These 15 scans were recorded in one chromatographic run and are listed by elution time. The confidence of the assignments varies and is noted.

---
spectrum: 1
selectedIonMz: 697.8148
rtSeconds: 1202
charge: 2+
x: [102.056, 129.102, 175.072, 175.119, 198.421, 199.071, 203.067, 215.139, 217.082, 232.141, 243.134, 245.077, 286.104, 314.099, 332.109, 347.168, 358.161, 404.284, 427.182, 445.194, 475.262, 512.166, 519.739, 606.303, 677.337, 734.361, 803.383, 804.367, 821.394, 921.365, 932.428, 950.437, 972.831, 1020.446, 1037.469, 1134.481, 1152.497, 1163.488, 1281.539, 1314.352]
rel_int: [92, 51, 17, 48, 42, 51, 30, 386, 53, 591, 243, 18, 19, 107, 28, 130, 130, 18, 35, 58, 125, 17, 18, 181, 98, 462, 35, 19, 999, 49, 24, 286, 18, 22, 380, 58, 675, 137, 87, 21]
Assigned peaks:
821.39 → y8
1152.50 → y11
232.14 → y2
734.36 → y7
215.14 → a2
1037.47 → y10
950.44 → y9
243.13 → b2
606.30 → y5
1163.49 → b11
358.16 → b3
347.17 → y3
475.26 → y4
314.10 → internal EDS-18
677.34 → y6
102.06 → imm E
1281.54 → y12
445.19 → b4
1134.48 → y11-18
217.08 → internal SE
199.07 → internal SE-18
175.12 → y1
427.18 → b4-18
803.38 → y8-18
203.07 → internal DS
332.11 → internal EDS
932.43 → y9-18
1020.45 → y10-17
804.37 → y8-17
245.08 → internal ED
175.07 → internal DS-28
Call: LEDSESGAMKN[+0.9840]GR
Posterior probability: 99%
Competing matches: n/a
Precursor mass error: +0.5 ppm
Matched intensity: 96%
Observed mass: 1393.615 Da

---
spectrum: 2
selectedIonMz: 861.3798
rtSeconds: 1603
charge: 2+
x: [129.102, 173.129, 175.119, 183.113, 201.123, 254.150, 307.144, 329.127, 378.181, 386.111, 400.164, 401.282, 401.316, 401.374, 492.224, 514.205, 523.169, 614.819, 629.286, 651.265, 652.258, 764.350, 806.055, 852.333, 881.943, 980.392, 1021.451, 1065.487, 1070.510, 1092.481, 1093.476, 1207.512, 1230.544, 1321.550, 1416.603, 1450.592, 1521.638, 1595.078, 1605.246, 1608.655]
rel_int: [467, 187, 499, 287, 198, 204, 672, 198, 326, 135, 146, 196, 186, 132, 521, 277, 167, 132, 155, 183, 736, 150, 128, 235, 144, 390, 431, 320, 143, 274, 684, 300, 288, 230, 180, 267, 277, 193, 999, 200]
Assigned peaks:
1093.48 → b10
307.14 → y2
492.22 → y4
129.10 → y1-18
1021.45 → y8
980.39 → b9
378.18 → y3
1065.49 → a10
1207.51 → y10
1230.54 → b11
183.11 → b2-18
1521.64 → y13
1092.48 → y9
1450.59 → y12
852.33 → b8
1321.55 → y11
254.15 → b3-18
1608.66 → y14
201.12 → b2
173.13 → a2
629.29 → y5
Call: ISAENDAEQLHNAC[+57.0215]K and a sodium ion in place of a proton (+21.982 Da), position not fixed by the fragments
Posterior probability: 90%
Competing matches: n/a
Observed mass: 1720.745 Da

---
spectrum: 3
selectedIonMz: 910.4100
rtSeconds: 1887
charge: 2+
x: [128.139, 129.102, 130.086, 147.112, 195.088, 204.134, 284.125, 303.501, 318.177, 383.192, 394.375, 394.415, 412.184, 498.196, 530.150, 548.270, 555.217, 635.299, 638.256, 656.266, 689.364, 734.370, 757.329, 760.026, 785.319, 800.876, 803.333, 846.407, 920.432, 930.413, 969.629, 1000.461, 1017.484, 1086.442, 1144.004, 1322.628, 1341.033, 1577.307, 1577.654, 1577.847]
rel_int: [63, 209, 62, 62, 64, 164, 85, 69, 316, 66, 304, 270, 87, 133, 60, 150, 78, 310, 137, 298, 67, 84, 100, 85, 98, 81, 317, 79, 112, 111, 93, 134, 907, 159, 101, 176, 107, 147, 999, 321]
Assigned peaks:
1017.48 → y10
803.33 → b7
318.18 → y3
635.30 → y6
656.27 → b6
129.10 → y1-18
1322.63 → y13
204.13 → y2
1086.44 → b10
548.27 → y5
638.26 → b6-18
1000.46 → y10-17
498.20 → b4
920.43 → y9
785.32 → b7-18
284.13 → internal PGE
734.37 → y7
555.22 → b5
383.19 → internal PGEV
195.09 → internal HG
130.09 → y1-17
147.11 → y1
Call: [+57.0215]-DSTHGTFPGEVSTENGK
Posterior probability: 60%
Competing matches: DSTH[+57.0215]GTFPGEVSTENGK, probability 15%
Observed mass: 1818.805 Da

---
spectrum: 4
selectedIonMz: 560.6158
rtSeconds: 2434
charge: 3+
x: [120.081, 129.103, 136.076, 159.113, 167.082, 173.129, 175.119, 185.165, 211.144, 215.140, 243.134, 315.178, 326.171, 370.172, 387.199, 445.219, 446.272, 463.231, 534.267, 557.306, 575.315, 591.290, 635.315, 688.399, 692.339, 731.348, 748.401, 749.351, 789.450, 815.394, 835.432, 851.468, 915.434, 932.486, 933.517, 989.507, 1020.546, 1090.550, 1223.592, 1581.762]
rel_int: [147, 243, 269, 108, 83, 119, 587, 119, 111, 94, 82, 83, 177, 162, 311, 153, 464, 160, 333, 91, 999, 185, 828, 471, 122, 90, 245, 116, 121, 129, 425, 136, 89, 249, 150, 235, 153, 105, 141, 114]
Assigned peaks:
575.32 → y5
175.12 → y1
688.40 → y6
446.27 → y4
136.08 → imm Y
851.47 → y7
557.31 → y5-18
Call: MPVKN[+0.9840]EEYIEASIR
Posterior probability: 75%
Competing matches: MPVKNEEYIEASIR at M+1, probability 15%
Observed mass: 1678.826 Da

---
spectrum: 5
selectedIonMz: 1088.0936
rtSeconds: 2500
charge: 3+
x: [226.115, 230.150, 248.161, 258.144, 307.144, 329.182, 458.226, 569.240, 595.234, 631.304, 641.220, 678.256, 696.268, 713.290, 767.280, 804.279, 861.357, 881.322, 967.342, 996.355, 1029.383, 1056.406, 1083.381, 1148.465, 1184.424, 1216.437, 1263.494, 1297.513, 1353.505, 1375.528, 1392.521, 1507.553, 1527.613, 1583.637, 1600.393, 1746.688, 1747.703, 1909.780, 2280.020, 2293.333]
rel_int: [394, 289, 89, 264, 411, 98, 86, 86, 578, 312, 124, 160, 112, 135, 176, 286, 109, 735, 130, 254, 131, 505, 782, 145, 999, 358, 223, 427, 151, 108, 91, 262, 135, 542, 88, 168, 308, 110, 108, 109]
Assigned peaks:
1184.42 → y10
1083.38 → y9
881.32 → y7
595.23 → y4
1583.64 → y14
1056.41 → b9
1297.51 → y11
307.14 → y2
1216.44 → b10
1747.70 → y15 isotope
230.15 → internal TK
804.28 → internal PMDC[+57.0215]HY
996.36 → y8
767.28 → y6
1746.69 → y15
1353.51 → b11
713.29 → b6
641.22 → internal PMDC[+57.0215]H
696.27 → b6-17
1909.78 → y16
Call: C[+57.0215]DTKPQ[-17.0265]PMDC[+57.0215]HYYGTQLTSDNGDC[+57.0215]QC[+57.0215]K
Posterior probability: 70%
Competing matches: n/a
Observed mass: 3261.259 Da

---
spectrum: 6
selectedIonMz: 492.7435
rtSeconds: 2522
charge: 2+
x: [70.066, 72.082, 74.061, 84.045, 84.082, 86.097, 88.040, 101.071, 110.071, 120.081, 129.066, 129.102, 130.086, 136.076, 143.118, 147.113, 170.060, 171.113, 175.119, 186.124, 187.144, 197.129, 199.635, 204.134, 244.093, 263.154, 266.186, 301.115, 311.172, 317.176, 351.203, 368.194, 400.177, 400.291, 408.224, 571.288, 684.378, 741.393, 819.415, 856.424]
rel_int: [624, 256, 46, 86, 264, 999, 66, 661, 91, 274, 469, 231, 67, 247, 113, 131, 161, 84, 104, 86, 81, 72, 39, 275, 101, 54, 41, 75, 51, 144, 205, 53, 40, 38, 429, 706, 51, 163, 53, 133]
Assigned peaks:
86.10 → imm L/I
571.29 → y5
101.07 → a2
129.07 → b2
408.22 → y4
204.13 → y2
120.08 → imm F
84.08 → imm K-17
136.08 → imm Y
129.10 → y1-18
351.20 → y3
741.39 → y7
856.42 → y8
147.11 → y1
143.12 → internal GI-28
244.09 → b3
186.12 → y2-18
171.11 → internal GI
301.12 → b4
130.09 → y1-17
684.38 → y6
Call: GAN[+0.9840]GIYGFGK
Posterior probability: 99%
Competing matches: n/a
Precursor mass error: +1.2 ppm
Matched intensity: 73%
Observed mass: 983.472 Da

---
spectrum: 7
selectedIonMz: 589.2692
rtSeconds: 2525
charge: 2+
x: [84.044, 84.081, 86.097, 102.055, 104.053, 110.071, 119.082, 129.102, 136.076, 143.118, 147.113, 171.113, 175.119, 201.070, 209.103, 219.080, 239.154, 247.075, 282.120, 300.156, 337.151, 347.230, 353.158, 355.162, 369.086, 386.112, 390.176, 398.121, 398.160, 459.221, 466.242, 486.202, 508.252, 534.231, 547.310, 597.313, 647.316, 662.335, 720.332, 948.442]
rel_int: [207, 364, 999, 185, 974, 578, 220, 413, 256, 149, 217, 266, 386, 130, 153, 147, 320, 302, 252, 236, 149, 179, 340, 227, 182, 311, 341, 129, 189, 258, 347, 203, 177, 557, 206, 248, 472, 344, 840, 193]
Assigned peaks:
86.10 → imm L/I
104.05 → imm M
110.07 → imm H
534.23 → y5
647.32 → y6
466.24 → y9^2+
390.18 → y3
353.16 → internal GSHA
247.08 → b2
136.08 → imm Y
282.12 → internal GSH
219.08 → a2
Call: MDNGLIGSHAY
Posterior probability: 65%
Competing matches: n/a
Observed mass: 1176.524 Da

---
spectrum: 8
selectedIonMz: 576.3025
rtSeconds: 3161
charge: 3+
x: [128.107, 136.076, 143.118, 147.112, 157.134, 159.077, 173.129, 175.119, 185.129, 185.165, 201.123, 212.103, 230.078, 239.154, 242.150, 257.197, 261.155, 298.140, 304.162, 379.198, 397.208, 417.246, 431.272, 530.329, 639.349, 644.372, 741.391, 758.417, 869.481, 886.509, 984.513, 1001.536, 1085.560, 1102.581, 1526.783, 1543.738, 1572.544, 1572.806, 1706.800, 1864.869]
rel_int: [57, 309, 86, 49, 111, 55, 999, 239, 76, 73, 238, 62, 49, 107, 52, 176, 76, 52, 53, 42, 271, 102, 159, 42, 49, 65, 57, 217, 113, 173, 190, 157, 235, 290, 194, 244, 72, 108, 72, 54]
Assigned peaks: no assignments
Call: no confident match
Observed mass: 1725.886 Da

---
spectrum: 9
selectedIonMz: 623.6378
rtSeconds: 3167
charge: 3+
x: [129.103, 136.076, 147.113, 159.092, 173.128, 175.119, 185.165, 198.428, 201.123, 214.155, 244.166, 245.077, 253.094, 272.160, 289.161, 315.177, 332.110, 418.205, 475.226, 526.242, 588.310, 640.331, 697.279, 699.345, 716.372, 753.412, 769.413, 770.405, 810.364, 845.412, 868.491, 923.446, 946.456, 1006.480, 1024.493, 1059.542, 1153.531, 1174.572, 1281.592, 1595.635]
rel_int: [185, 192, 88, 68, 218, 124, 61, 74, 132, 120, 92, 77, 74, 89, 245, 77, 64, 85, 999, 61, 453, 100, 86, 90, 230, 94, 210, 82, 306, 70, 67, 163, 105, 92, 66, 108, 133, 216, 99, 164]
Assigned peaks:
475.23 → y5
588.31 → y6
810.36 → b7
289.16 → y3
716.37 → y7
173.13 → a2
1174.57 → y11
923.45 → b8
1153.53 → b10
201.12 → b2
175.12 → y1
1059.54 → y10
946.46 → y9
1281.59 → b11
1006.48 → b9-18
699.35 → y7-17
418.21 → y4
245.08 → internal DE
253.09 → internal HD
845.41 → y8
1024.49 → b9
332.11 → internal SDE
Call: LSDEIHDLTEQLGEGGR
Posterior probability: 99%
Competing matches: n/a
Precursor mass error: +0.2 ppm
Matched intensity: 68%
Observed mass: 1867.892 Da

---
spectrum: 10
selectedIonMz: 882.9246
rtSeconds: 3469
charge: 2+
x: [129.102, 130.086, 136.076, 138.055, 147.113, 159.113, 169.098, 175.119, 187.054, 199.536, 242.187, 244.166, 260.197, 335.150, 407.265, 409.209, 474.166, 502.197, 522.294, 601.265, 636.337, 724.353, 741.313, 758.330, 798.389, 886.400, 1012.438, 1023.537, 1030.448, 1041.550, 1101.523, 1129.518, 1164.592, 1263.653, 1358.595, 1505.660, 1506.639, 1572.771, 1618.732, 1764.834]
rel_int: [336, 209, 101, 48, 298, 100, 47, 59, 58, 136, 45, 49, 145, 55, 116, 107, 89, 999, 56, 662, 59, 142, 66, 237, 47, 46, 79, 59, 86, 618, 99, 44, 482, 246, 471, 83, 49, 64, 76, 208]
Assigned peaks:
502.20 → b5
601.27 → b6
1164.59 → y11
1358.60 → b14
129.10 → y1-18
147.11 → y1
1263.65 → y12
130.09 → y1-17
260.20 → y2
407.27 → y3
1101.52 → a12
1030.45 → b11
1505.66 → b15
1012.44 → b11-18
1618.73 → b16
636.34 → y5
187.05 → b2-18
522.29 → y4
886.40 → b9
242.19 → y2-18
1129.52 → b12
Call: M[+15.9949]GS[-18.0106]LDVPSTGSVNDFLK
Posterior probability: 50%
Competing matches: M[+15.9949]GSLD[-18.0106]VPSTGSVNDFLK, probability 35%
Observed mass: 1763.835 Da

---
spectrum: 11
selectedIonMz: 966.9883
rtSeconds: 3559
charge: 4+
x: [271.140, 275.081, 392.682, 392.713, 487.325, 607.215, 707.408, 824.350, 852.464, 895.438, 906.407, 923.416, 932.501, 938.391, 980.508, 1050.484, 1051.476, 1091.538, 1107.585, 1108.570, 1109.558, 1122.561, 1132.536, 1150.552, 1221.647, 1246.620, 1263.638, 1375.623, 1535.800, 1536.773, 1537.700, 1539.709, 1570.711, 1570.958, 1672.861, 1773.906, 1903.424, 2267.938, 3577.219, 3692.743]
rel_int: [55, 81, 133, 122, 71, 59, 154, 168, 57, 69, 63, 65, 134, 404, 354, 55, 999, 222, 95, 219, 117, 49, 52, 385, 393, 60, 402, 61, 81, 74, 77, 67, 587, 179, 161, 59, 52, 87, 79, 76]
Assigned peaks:
1051.48 → b10
1263.64 → b12
1221.65 → y11
1150.55 → b11
980.51 → y9
1091.54 → y10-17
1108.57 → y10
824.35 → b8
1672.86 → y15
707.41 → y6
1107.59 → y21-17^2+
275.08 → internal C[+57.0215]N
1535.80 → y14
1537.70 → b14
487.33 → y4
923.42 → b9
906.41 → b9-17
1246.62 → b12-17
1773.91 → y16
1132.54 → b11-18
Call: AGQVESN[+0.9840]HVQVLC[+57.0215]NPSASVITHSNLLQGSEGYNLIK
Posterior probability: 55%
Competing matches: AGQ[+0.9840]VESNHVQVLC[+57.0215]NPSASVITHSNLLQGSEGYNLIK, probability 25%
Observed mass: 3863.924 Da

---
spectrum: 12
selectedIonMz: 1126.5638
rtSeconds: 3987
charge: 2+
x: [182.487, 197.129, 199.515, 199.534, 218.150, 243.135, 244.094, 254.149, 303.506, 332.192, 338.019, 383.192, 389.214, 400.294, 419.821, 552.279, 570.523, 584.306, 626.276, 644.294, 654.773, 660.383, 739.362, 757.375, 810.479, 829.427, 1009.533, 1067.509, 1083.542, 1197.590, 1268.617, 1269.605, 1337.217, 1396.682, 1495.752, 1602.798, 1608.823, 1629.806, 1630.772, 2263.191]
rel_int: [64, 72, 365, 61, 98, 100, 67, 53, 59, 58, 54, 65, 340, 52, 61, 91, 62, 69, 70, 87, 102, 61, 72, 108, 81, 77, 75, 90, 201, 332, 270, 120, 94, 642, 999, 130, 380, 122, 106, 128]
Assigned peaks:
1495.75 → y14
1396.68 → y13
1608.82 → y15
389.21 → y4
1197.59 → y11
1268.62 → y12
1083.54 → y10
1629.81 → b15
757.38 → b7
243.14 → internal LE
218.15 → y2
552.28 → y5
644.29 → b6
197.13 → internal PV
739.36 → b7-18
626.28 → b6-18
244.09 → internal DQ
383.19 → b4-18
332.19 → y3
254.15 → b3-18
Call: GTLEDQIVQANPVLEAYGNAK with a sodium ion in place of a proton (+21.982 Da) (unlocalised)
Posterior probability: 90%
Competing matches: n/a
Observed mass: 2251.113 Da

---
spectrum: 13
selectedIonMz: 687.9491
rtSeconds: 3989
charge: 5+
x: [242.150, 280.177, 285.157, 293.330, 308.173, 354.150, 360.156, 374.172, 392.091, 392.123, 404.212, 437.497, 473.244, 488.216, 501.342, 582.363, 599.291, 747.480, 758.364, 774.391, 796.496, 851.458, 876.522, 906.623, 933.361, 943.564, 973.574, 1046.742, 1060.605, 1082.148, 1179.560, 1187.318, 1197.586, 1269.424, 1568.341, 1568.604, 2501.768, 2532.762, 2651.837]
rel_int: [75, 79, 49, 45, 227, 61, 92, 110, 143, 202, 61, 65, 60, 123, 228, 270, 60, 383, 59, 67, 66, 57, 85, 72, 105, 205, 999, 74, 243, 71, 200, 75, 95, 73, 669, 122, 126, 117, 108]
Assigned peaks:
973.57 → y8
747.48 → y6
1060.61 → y9
501.34 → y4
308.17 → b2
1179.56 → b10-18
488.22 → internal PDFQ
374.17 → internal PEF
1197.59 → b10
360.16 → internal PDF
876.52 → y7
280.18 → a2
242.15 → internal QL
774.39 → b6
473.24 → internal PEFV
599.29 → b10^2+
Call: [+57.0215]-HLHITDHQGTPYGSSSPDFQLSPEFVLQLK
Posterior probability: 30%
Competing matches: H[+57.0215]LHITDHQGTPYGSSSPDFQLSPEFVLQLK, probability 5%
Observed mass: 3434.709 Da

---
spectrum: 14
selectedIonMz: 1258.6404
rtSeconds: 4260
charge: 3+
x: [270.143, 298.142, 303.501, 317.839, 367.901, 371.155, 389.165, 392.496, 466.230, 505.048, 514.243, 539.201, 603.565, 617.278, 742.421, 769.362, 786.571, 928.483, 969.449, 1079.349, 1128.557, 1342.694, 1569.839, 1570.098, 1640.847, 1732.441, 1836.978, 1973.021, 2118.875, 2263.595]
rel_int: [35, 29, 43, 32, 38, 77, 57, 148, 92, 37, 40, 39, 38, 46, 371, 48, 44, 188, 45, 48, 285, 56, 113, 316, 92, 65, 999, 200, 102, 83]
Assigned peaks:
1836.98 → y18
742.42 → y7
1128.56 → y11
928.48 → y9
1640.85 → y16
371.16 → b4-18
389.17 → b4
1342.69 → y13
769.36 → b8-18
617.28 → b6
969.45 → b19^2+
298.14 → internal EPA
Call: N[+0.9840]SVSIDGIDSSGPPQFVVHPVGQLTIAEGEPANITAR
Posterior probability: 55%
Competing matches: n/a
Observed mass: 3772.899 Da

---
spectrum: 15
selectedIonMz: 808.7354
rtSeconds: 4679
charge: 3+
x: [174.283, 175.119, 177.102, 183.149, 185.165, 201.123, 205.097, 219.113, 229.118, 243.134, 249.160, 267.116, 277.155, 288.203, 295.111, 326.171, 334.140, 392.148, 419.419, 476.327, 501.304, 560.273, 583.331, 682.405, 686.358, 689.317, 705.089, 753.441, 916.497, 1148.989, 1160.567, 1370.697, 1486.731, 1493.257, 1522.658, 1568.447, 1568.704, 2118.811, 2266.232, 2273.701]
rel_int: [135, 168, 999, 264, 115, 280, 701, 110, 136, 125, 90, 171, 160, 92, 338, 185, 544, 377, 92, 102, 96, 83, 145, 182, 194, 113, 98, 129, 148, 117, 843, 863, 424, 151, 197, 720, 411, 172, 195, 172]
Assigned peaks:
177.10 → a2
1370.70 → y11
1160.57 → y9
205.10 → b2
334.14 → b3
295.11 → internal YM
201.12 → internal VT
326.17 → internal DPI
682.41 → y5
267.12 → internal YM-28
175.12 → y1
277.16 → internal LY
916.50 → y7
583.33 → y4
229.12 → internal EV
753.44 → y6
689.32 → internal PIDEYA
288.20 → y2
249.16 → internal LY-28
Call: GFEVLYMVDPIDEYAVTH[+57.0215]LR
Posterior probability: 75%
Competing matches: n/a
Observed mass: 2423.184 Da

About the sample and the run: The analysed material came from Schistosoma mansoni. Experimental condition: material: esophageal fragment; time: adult, 45 days after mouse infection. The digesting enzyme was trypsin.